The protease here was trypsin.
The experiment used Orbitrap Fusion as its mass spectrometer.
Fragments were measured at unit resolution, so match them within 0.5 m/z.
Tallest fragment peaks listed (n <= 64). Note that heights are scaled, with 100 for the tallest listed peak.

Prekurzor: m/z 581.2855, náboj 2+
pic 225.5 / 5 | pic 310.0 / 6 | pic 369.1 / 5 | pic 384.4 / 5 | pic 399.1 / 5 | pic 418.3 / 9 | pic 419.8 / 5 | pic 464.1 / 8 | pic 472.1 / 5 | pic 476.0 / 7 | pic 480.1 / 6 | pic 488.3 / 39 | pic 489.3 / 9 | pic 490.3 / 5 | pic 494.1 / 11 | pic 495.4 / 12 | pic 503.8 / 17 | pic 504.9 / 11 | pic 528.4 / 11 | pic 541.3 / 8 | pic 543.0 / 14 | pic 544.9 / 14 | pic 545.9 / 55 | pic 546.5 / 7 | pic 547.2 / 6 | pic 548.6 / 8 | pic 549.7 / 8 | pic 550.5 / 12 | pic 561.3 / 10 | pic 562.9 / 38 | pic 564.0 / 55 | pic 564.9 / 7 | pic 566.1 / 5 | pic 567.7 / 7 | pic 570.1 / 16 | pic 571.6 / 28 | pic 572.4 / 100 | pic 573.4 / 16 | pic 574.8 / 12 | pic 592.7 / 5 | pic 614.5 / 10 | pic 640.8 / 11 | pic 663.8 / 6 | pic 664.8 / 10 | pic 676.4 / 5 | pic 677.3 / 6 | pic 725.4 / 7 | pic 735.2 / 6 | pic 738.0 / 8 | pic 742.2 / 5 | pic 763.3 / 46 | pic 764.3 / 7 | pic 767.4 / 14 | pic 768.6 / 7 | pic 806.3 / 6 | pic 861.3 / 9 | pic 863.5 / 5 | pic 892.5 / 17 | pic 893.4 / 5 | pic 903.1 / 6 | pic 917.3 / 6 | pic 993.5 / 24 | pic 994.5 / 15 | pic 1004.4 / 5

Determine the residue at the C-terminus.
Residue: lysine (K).

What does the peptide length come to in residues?
Number of residues: 11.

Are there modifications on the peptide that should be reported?
No.

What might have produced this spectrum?
APTESEELSAK
Reliability: 0.99
Alternative assignments: none

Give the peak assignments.
b(4) (399.1) | y(4) (418.3) | y(9)-H2O^2 (488.3) | y(10)^2 (545.9) | y(5) (547.2) | parent-H2O^2 (572.4) | y(6) (676.4) | y(7) (763.3) | y(7) 13C (764.3) | y(8) (892.5) | y(8) 13C (893.4) | y(9) (993.5) | y(9) 13C (994.5)

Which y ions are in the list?
y4, y5, y6, y7, y8, y9 and y10.

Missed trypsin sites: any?
None.

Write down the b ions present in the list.
b4.

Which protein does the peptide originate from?
Uncharacterized protein (KP509_34G055000, A0A8T2QK62), residues 1289 to 1299.